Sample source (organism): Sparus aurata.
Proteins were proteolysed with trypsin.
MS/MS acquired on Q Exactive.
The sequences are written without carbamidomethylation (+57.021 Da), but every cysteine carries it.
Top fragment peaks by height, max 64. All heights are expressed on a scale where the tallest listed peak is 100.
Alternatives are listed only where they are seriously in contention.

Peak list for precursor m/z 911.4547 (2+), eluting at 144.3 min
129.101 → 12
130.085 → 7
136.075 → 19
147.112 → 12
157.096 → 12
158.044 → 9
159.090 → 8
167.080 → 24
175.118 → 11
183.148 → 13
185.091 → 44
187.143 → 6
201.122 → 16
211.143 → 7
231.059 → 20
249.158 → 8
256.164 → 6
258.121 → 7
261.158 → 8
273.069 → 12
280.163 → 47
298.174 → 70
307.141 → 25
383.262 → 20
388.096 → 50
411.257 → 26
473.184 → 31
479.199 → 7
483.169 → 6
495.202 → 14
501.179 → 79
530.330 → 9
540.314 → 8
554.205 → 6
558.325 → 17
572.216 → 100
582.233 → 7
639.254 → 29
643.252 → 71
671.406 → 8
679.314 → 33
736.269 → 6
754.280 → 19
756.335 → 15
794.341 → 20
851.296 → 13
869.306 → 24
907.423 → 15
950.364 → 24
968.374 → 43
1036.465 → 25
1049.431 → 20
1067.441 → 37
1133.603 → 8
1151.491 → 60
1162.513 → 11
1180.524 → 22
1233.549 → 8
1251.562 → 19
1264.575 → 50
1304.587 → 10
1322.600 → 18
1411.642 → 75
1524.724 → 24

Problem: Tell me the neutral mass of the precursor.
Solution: 1820.895 Da, obtained as 2 × (m/z − 1.00728).

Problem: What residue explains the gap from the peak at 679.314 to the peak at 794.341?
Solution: Spacing 115.027 -> aspartate (D), residue mass 115.027.

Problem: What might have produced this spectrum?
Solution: PSIIFIDEIDSLCGSR
Confidence: near certain

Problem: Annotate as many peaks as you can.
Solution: y1 at 175.118 | y4 at 479.199 | y6 at 679.314 | y7 at 794.341 | y8 at 907.423 | y9 at 1036.465 | y10 at 1151.491 | y11 at 1264.575 | y12 at 1411.642 | y13 at 1524.724 | b2 at 185.091 | b3 at 298.174 | b4 at 411.257 | b5 at 558.325 | b6 at 671.406 | b2-18 at 167.080 | b3-18 at 280.163 | b5-18 at 540.314 | a2 at 157.096 | a4 at 383.262 | a5 at 530.330 | int. DEID at 473.184

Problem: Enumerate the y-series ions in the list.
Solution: y1, y4, y6, y7, y8, y9, y10, y11, y12 and y13.

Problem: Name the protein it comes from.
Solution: vesicle-fusing ATPase (VPS4B, A0A671YY05), residues 309 to 324; the same sequence is also encoded elsewhere (other genes: 1).